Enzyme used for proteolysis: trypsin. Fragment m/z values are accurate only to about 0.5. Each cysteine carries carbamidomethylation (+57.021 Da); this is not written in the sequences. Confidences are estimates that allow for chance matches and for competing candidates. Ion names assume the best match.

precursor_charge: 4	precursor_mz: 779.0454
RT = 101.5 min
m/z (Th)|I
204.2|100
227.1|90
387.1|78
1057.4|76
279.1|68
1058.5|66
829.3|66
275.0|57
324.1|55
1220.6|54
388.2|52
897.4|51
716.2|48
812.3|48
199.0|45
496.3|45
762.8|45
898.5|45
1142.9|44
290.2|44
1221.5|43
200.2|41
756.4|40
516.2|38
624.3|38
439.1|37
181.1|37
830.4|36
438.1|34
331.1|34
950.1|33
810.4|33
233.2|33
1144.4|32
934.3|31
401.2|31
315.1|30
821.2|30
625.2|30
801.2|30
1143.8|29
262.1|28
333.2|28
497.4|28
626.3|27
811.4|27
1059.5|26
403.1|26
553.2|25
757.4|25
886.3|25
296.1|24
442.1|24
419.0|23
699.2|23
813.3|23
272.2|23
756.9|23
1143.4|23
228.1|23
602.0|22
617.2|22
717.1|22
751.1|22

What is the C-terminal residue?
K, lysine.

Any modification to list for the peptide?
No modification to report.

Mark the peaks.
y2 at 204.2, b2 at 279.1, y3 at 333.2, b3 at 442.1, y4 at 496.3, y5 at 624.3, b5-NH3 at 699.2, b5 at 716.2, b5 isotope at 717.1, y12++ at 756.4, y7 at 810.4, y13++ at 821.2, b6 at 829.3, b6 isotope at 830.4, y8 at 897.4, y15++ at 950.1, y9 at 1057.4, y18++ at 1142.9, y10 at 1220.6, y10 isotope at 1221.5

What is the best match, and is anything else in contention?
YDYCNIPECEEECMYCSGEKYEGK [99%]

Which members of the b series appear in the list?
b2, b3, b5 and b6.